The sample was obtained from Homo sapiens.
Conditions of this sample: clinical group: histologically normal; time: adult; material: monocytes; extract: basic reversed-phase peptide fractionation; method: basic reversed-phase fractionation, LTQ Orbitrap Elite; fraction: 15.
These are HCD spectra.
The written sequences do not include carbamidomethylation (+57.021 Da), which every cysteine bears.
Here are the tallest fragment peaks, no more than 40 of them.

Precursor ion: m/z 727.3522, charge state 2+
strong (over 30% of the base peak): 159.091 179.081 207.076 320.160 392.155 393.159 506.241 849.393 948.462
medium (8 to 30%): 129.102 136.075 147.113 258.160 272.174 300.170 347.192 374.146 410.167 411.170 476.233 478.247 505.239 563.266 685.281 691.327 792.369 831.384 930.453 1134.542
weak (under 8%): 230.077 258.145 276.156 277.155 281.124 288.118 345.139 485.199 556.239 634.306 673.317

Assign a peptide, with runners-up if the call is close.
  [+43.0058]-YLWVGTGASEAEK: 99%

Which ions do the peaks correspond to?
y1 147.113
y2 276.156
y3 347.192
y4 476.233
y5 563.266
y6 634.306
y7 691.327
y8 792.369
y9 849.393
y10 948.462
y11 1134.542
b1 207.076
b2 320.160
b3 506.241
y1-H2O 129.102
y2-H2O 258.145
y7-H2O 673.317
y9-H2O 831.384
y10-H2O 930.453
a1 179.081
a3 478.247
internal LW-CO 272.174
internal ASE 288.118
internal LW 300.170
internal GASE 345.139
imm. Y 136.075
imm. W 159.091

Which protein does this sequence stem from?
Gelsolin (GSN, P06396), residues 603 to 615.

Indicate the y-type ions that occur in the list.
y1, y2, y3, y4, y5, y6, y7, y8, y9, y10 and y11.

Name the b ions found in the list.
b1, b2 and b3.